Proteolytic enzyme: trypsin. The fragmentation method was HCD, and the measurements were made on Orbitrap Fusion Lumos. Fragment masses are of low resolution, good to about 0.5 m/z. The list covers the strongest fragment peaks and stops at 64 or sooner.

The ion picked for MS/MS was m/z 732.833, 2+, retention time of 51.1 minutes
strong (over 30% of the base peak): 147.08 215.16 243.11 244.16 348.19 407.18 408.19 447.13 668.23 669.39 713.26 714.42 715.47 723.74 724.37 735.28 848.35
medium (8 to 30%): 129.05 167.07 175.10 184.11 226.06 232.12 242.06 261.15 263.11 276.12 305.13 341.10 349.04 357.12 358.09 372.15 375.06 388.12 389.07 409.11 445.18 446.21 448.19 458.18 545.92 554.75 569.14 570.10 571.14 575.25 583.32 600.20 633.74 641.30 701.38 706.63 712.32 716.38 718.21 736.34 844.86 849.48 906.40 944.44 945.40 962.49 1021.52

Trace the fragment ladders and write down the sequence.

Precursor (2+) at m/z 732.833: neutral mass 1463.651 Da.

The y ions, taken from the C-terminus, build up from water plus a proton (19.018):
y1 147.08: +128.06 = K/Q
y2 261.15: +114.07 = N
y3 348.19: +87.04 = S
y4 447.13: +98.94 = V
y5 575.25: +128.12 = K/Q
y6 735.28: +160.03 = C(+57.02)
y7 848.35: +113.07 = L/I
y8 962.49: +114.14 = N
Taking the last y ion from MH+ leaves 502.17 = an unresolved gap

These singly charged ions give only part of the sequence: <gap 502.17>NLC(+57.02)(K/Q)VSN(K/Q). Read L as L or I.

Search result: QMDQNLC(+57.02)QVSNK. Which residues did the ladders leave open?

QMDQ accounts for the 502.17 gap (calc. 502.185).
Total: 1463.650 Da calculated, 1463.651 Da from the precursor.

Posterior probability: 0.99
What each peak is: y3 348.19, precursor-H2O(2+) 723.74, y6 735.28, y2-H2O 243.11, b6-NH3 713.26, y7 848.35, y4 447.13, y1 147.08, b3 375.06, a2 232.12, b5-NH3 600.20, y6+i 736.34, y8 962.49, y1-H2O 129.05, b6-H2O 712.32, b3-NH3 358.09, y2 261.15, y5 575.25, b2-H2O 242.06, y7+i 849.48, b3-H2O 357.12, y9(2+) 545.92, y8-H2O 944.44